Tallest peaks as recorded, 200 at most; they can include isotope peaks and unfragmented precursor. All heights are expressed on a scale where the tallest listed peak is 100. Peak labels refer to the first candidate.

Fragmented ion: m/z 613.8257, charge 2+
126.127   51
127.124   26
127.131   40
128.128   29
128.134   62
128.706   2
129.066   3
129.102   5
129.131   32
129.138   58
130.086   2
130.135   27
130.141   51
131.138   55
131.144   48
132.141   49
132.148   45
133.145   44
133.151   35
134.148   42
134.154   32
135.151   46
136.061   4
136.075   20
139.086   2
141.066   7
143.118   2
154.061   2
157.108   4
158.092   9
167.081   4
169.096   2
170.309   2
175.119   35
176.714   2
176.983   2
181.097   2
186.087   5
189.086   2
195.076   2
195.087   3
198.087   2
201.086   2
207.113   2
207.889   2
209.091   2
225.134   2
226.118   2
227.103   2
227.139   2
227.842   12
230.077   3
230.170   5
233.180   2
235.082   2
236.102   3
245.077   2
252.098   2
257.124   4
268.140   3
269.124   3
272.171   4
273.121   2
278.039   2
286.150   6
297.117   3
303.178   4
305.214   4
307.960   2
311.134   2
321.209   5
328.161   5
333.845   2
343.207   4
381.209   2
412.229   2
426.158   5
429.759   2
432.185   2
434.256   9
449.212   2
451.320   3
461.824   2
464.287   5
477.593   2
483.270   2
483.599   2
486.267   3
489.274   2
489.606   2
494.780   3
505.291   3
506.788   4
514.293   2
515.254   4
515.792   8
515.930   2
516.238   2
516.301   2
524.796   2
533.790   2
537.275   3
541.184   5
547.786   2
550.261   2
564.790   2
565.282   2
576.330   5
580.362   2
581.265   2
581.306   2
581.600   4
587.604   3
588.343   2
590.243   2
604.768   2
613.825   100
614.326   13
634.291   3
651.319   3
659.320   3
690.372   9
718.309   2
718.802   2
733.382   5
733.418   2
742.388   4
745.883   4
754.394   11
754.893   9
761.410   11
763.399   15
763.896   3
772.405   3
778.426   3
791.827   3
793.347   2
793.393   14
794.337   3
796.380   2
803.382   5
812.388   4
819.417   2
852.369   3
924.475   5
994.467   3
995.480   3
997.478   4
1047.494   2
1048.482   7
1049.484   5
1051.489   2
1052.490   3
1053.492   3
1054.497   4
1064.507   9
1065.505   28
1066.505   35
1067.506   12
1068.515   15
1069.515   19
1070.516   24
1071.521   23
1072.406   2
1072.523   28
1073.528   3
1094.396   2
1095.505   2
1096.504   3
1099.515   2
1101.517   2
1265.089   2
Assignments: y1 = 175.119; y2 = 303.178; y4 = 537.275; y5 = 651.319; y7 = 793.393; b1 = 434.256; b2 = 505.291; b3 = 576.330; b4 = 690.372; b5 = 761.410; b6 = 924.475; y1-H2O = 157.108; y1-NH3 = 158.092; y2-NH3 = 286.150; y3-NH3 = 449.212; y5-NH3 = 634.291; a5 = 733.418; p++ = 613.825; internal AAN = 257.124; internal AANA = 328.161; imm(Y) = 136.075; whole tag = 305.214; reporter ion = 126.127; reporter ion = 127.124; reporter ion = 127.131; reporter ion = 128.128; reporter ion = 128.134; reporter ion = 129.131; reporter ion = 129.138; reporter ion = 130.135; reporter ion = 130.141; reporter ion = 131.138; reporter ion = 131.144; reporter ion = 132.141; reporter ion = 132.148; reporter ion = 133.145; reporter ion = 133.151; reporter ion = 134.148; reporter ion = 134.154; reporter ion = 135.151; p++ isotope = 614.326
Candidates:
1. [TMTpro]-EAANAYQR: 99%
Mods: a TMTpro tag on the N-terminus | Calculated monoisotopic mass: 1225.6376 Da | Mass error: -0.6 ppm | Explained intensity: 65% | Bond coverage: 7 of 7 | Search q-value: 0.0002 | Taxon: Homo sapiens | Observed mass: 1225.637 Da

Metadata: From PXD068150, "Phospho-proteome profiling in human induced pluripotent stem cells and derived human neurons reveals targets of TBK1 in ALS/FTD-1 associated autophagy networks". Biological source: Homo sapiens. Conditions of this sample: method: TMTpro 18-plex, Orbitrap HCD MS2. enzyme=trypsin. Spectra were acquired by HCD fragmentation.